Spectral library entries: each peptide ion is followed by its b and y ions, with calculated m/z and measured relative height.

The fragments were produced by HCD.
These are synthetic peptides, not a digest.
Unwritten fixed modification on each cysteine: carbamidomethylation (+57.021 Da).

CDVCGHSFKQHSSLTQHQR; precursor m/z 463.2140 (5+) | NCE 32
175.12,319 "y1"; 220.62,269 "y3(2+)"; 276.06,327 "b2"
303.18,615 "y2"; 335.17,120 "y5(2+)"; 365.19,129 "y9(3+)"
375.13,168 "b3"; 391.72,96 "y6(2+)"; 435.23,155 "y7(2+)"
440.24,1000 "y3"; 478.75,253 "y8(2+)"; 528.61,166 "y13(3+)"
547.28,367 "y9(2+)"; 568.30,453 "y4"; 574.29,155 "y14(3+)"
593.30,200 "y15(3+)"; 611.31,100 "y10(2+)"; 646.64,293 "y16(3+)"
669.34,427 "y5"; 675.36,71 "y11(2+)"; 748.89,87 "y12(2+)"
782.43,130 "y6"; 792.41,192 "y13(2+)"; 869.46,189 "y7"
956.49,220 "y8"; 1093.55,31 "y9"

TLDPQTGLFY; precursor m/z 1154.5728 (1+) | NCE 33
329.15,277 "y2"; 330.17,318 "b3"; 555.28,196 "b5"
656.33,403 "b6"; 713.35,617 "b7"; 825.41,1000 "y7"
826.43,927 "b8"; 973.50,345 "b9"

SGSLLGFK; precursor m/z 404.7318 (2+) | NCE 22
145.06,545 "b2"; 147.11,184 "y1"; 232.09,296 "b3"
294.18,66 "y2"; 332.71,71 "y6(2+)"; 345.18,111 "b4"
351.20,635 "y3"; 361.22,46 "y7(2+)"; 458.26,117 "b5"
464.29,667 "y4"; 577.37,396 "y5"; 664.40,1000 "y6"
721.42,499 "y7"

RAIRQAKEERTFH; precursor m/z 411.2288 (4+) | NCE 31
156.08,852 "y1"; 228.15,22 "b2"; 249.17,133 "b4(2+)"
280.65,111 "y4(2+)"; 303.15,37 "y2"; 313.20,38 "b5(2+)"
318.53,27 "b8(3+)"; 341.23,59 "b3"; 345.17,1000 "y5(2+)"
348.72,46 "b6(2+)"; 404.19,51 "y3"; 409.69,29 "y6(2+)"
412.76,237 "b7(2+)"; 413.57,115 "b10(3+)"; 447.26,282 "b11(3+)"
473.74,22 "y7(2+)"; 477.29,629 "b8(2+)"; 495.94,75 "y12(3+)"
496.28,523 "b12(3+)"; 509.26,62 "y8(2+)"; 541.81,64 "b9(2+)"
573.29,18 "y9(2+)"; 689.34,25 "y5"; 743.40,43 "y12(2+)"
818.38,41 "y6"

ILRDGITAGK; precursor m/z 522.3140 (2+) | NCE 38
147.11,1000 "y1"; 204.13,655 "y2"; 275.17,225 "y3"
376.22,90 "y4"; 498.30,78 "b4"; 555.32,197 "b5"
668.41,319 "b6"; 769.46,349 "b7"; 840.49,165 "b8"
897.52,303 "b9"

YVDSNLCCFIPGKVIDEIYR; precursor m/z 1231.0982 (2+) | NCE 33
175.12,53 "y1"; 338.18,17 "y2"; 378.17,29 "b3"
451.27,24 "y3"; 579.24,26 "b5"; 580.31,195 "y4"
692.33,65 "b6"; 695.34,61 "y5"; 808.42,83 "y6"
907.49,90 "y7"; 941.98,29 "y15(2+)"; 1035.58,22 "y8"
1042.52,27 "y17(2+)"; 1092.60,56 "y9"; 1100.03,18 "y18(2+)"
1159.45,21 "b9"; 1189.66,1000 "y10"; 1302.74,105 "y11"
1449.81,29 "y12"; 1609.84,47 "y13"

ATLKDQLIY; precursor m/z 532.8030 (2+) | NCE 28
173.09,31 "b2"; 182.08,399 "y1"; 295.17,117 "y2"
329.18,43 "b6(2+)"; 385.72,60 "b7(2+)"; 408.25,2 "y3"
414.27,14 "b4"; 442.27,12 "b8(2+)"; 529.30,23 "b5"
657.36,282 "b6"; 770.44,1000 "b7"; 779.43,25 "y6"
883.52,250 "b8"; 892.51,40 "y7"

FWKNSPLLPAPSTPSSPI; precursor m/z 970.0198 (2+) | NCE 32
229.15,1000 "y2"; 316.19,210 "y3"; 334.15,44 "b2"
500.27,446 "y5"; 576.29,31 "b4"; 601.32,80 "y6"
663.32,96 "b5"; 785.40,357 "y8"; 856.44,39 "y9"
873.46,86 "b7"; 953.49,557 "y10"; 986.55,458 "b8"
1066.58,89 "y11"; 1154.64,146 "b10"; 1439.77,93 "b13"

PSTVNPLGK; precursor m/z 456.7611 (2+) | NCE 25
147.11,95 "y1"; 185.09,480 "b2"; 204.13,309 "y2"
286.14,95 "b3"; 314.19,15 "y6(2+)"; 317.22,27 "y3"
364.72,19 "y7(2+)"; 385.21,69 "b4"; 408.23,10 "y8(2+)"
414.27,319 "y4"; 499.25,191 "b5"; 528.31,293 "y5"
596.30,33 "b6"; 627.38,257 "y6"; 709.39,69 "b7"
728.43,822 "y7"; 766.41,36 "b8"; 815.46,1000 "y8"

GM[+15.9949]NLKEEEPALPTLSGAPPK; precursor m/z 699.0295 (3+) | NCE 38
147.11,80 "y1"; 171.11,72 "y3(2+)"; 205.06,68 "b2"
244.17,214 "y2"; 319.11,80 "b3"; 341.22,1000 "y3"
412.26,24 "y4"; 432.19,74 "b4"; 434.25,150 "y9(2+)"
469.28,57 "y5"; 522.74,25 "b9(2+)"; 556.31,129 "y6"
558.26,22 "b10(2+)"; 669.39,76 "y7"; 689.33,50 "b6"
770.44,122 "y8"; 818.37,65 "b7"; 867.49,402 "y9"
947.41,186 "b8"; 980.58,31 "y10"; 1115.50,92 "b10"
1228.59,16 "b11"

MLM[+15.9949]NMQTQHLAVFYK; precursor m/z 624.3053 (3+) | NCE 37
147.11,1000 "y1"; 245.13,662 "b2"; 310.18,995 "y2"
439.25,134 "y7(2+)"; 457.24,582 "y3"; 556.31,265 "y4"
627.35,496 "y5"; 740.43,310 "y6"; 877.49,358 "y7"
1106.60,344 "y9"; 1234.66,110 "y10"